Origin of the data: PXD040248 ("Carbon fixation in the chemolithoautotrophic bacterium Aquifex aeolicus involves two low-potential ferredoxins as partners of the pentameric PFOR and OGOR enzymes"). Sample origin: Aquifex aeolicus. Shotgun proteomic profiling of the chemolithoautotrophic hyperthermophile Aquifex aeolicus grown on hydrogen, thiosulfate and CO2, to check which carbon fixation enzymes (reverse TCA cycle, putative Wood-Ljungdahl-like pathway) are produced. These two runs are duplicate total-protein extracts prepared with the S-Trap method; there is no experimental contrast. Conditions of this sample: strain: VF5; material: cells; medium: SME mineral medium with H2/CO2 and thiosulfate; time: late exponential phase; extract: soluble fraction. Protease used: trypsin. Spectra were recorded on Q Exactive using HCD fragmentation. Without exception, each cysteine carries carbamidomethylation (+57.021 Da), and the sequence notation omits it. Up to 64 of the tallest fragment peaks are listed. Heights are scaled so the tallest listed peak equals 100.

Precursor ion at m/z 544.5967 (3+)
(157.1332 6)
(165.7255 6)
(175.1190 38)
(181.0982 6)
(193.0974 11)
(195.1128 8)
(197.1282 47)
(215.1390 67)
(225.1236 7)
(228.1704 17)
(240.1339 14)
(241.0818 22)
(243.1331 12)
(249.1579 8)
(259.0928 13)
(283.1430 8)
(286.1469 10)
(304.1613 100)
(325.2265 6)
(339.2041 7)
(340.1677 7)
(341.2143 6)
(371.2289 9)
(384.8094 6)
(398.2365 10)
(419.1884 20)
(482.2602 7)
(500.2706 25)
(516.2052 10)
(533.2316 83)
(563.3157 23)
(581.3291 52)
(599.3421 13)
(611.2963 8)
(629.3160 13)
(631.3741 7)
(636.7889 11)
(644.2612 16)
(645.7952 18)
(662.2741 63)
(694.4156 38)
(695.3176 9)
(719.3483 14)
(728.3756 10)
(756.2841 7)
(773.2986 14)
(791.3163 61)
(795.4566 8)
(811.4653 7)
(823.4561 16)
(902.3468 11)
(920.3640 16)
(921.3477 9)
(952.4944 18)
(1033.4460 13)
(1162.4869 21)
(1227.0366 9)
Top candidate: EIVKELEEENDER
Estimated confidence: firm, 99%
PTMs: none
Error: -0.2 ppm
Bonds covered: 11 of 12
Source protein: mannose-1-phosphate guanylyltransferase (xanB, O66852)
Protein's organism: Aquifex aeolicus
Stretches of unproven order: E1-I2
Labelled peaks:
175.1190: y1
304.1613: y2
419.1884: y3
533.2316: y4
662.2741: y5
791.3163: y6
920.3640: y7
1033.4460: y8
1162.4869: y9
645.7952: y10++
243.1331: b2
599.3421: b5
516.2052: y4-NH3
644.2612: y5-H2O
773.2986: y6-H2O
902.3468: y7-H2O
636.7889: y10-H2O++
225.1236: b2-H2O
581.3291: b5-H2O
694.4156: b6-H2O
823.4561: b7-H2O
952.4944: b8-H2O
215.1390: a2
228.1704: VK internal
241.0818: EE-H2O internal
259.0928: EE internal
371.2289: KEL internal
500.2706: KELE internal